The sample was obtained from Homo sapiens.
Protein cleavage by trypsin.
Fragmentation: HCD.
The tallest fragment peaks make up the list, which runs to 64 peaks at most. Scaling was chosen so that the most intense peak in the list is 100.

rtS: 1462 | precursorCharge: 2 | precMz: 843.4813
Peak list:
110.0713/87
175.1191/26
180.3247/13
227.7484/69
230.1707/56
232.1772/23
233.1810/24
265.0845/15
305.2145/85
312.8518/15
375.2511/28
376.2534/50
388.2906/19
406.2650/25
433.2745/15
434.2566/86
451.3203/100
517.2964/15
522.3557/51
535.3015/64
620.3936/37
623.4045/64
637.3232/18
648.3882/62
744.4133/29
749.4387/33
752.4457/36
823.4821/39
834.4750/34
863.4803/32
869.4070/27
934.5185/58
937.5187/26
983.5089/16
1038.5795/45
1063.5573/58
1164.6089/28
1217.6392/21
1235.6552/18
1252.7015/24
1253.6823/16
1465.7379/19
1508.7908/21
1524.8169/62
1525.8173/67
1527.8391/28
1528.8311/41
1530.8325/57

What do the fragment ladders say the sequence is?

The uncharged mass of the precursor at m/z 843.4813 (2+) is 1684.948 Da.

We read the y series from the C-terminus, starting from water plus a proton (19.018):
y1 451.3203: +432.3025 = K(+304.21)
y2 522.3557: +71.0354 = A
y3 623.4045: +101.0488 = T
y4 752.4457: +129.0412 = E
y5 823.4821: +71.0364 = A
y6 937.5187: +114.0366 = N
y7 1038.5795: +101.0608 = T
y9 1252.7015: +214.1220 = perhaps L/I + T (order unknown)
MH+ exceeds the last y ion by 433.25, corresponding to E with the terminal +304.21

Series: b; read from: N-terminus; start: a proton (1.007):
b1 434.2566: +433.2493 = E with the terminal +304.21
b2 535.3015: +101.0449 = T
b3 648.3882: +113.0867 = L/I
b4 749.4387: +101.0505 = T
b5 863.4803: +114.0416 = N
b6 934.5185: +71.0382 = A
b7 1063.5573: +129.0388 = E
b8 1164.6089: +101.0516 = T
b9 1235.6552: +71.0463 = A
Difference between MH+ less water and the last b ion: 432.29 = K(+304.21)

This spectrum was matched to (tmtpro)-ETITNAETAK(tmtpro), which has a computed mass of 1684.949 Da. The mass differences alone cannot distinguish L from I.

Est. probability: 99%
Ions assigned: 305.2145 is intact tag, 406.2650 is a1, 434.2566 is b1, 451.3203 is y1, 517.2964 is b2-H2O, 522.3557 is y2, 535.3015 is b2, 620.3936 is a3, 623.4045 is y3, 648.3882 is b3, 749.4387 is b4, 752.4457 is y4, 823.4821 is y5, 834.4750 is parent-H2O++, 863.4803 is b5, 934.5185 is b6, 937.5187 is y6, 1038.5795 is y7, 1063.5573 is b7, 1164.6089 is b8, 1217.6392 is b9-H2O, 1235.6552 is b9, 1252.7015 is y9